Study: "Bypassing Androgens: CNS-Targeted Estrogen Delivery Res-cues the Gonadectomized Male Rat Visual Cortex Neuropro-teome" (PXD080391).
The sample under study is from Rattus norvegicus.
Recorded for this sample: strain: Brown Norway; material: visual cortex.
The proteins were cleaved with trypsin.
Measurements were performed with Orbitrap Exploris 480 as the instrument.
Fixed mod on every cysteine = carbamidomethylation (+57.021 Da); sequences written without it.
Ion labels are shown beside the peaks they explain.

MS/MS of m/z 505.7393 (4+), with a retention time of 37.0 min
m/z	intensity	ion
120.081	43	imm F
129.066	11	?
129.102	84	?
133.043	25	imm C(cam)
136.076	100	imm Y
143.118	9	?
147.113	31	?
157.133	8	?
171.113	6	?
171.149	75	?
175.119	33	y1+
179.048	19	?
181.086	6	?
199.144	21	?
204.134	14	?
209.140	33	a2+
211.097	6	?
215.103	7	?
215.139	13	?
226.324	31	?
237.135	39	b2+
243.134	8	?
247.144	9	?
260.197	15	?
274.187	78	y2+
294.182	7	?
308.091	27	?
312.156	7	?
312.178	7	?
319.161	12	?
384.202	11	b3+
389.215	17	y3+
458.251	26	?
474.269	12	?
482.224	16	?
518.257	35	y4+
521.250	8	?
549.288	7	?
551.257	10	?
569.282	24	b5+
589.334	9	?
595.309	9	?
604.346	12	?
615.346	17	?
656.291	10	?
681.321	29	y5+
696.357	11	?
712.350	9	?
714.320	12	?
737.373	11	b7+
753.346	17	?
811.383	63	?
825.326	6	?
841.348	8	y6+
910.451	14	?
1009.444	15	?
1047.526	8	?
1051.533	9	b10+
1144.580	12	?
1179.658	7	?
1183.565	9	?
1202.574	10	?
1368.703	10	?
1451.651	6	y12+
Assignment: HVFGQPAKADQCYEDVR
Probability correct: 0.99
Modifications: only the fixed ones; Formula: C87H130N26O28S; Monoisotopic mass: 2018.9269 Da; Precursor error: +0.6 ppm; Bonds covered: 11 of 16; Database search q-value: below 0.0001; Observed mass: 2018.928 Da; Stretches of unproven order: H1-V2, G4-Q5, P6-A7, K8-D10
Likely co-fragmented peptide: VVDTLYDGK, 2+, precursor 505.26. Ions: y1+ 147.113, b2+ 199.144, y2+ 204.134, y3+ 319.161, y4+ 482.224, y5+ 595.309, y6+ 696.357, y7+ 811.383, y8+ 910.451